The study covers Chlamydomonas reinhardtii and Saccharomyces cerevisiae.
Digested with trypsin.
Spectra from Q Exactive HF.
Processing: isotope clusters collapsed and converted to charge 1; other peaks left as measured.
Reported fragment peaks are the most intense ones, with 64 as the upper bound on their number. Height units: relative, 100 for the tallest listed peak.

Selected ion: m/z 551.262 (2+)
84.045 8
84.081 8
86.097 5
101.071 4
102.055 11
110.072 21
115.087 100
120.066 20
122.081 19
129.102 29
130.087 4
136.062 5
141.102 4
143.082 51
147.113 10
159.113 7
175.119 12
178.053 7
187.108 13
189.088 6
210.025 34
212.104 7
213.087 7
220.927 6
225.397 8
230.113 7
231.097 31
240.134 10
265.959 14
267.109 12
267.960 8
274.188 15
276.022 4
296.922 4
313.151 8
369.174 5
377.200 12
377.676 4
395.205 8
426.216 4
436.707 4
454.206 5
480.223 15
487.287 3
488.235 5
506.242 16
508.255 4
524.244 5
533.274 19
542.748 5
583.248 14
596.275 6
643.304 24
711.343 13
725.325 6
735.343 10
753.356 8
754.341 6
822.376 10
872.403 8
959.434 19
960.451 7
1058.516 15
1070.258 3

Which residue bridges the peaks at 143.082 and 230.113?
The observed gap, 87.031, agrees with the residue mass of serine (S), 87.032.

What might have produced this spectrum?
1. (carb)-VSTQHEKET (high)

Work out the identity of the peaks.
y1 at 120.066; y3 at 377.200; y4 at 506.242; y5 at 643.304; y7 at 872.403; y7^2 at 436.707; y8 at 959.434; y8^2 at 480.223; b1 at 143.082; b2 at 230.113; b5 at 596.275; b6 at 725.325; y1-H2O at 102.055; y2-H2O at 231.097; y4-H2O at 488.235; y6-H2O at 753.356; y6-NH3 at 754.341; y6-NH3^2 at 377.676; b2-H2O at 212.104; b3-H2O at 313.151; a1 at 115.087; parent-NH3^2 at 542.748; int ST at 189.088; int HE at 267.109; int HEK at 395.205; int HEKE at 524.244; Imm-E-H2O at 84.045; Imm-K-NH3 at 84.081; Imm-Q at 101.071; Imm-H at 110.072

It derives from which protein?
Plasma membrane ATPase 1 (PMA1, P05030, Saccharomyces cerevisiae), residues 910 to 918.

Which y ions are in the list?
y1, y3, y4, y5, y7 and y8.

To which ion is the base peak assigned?
The signal at m/z 115.087 is annotated a1: the first residue (V), charge 1+, minus CO.

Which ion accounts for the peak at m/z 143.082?
m/z 143.082 corresponds to b1, i.e. the first residue (V), charge 1+.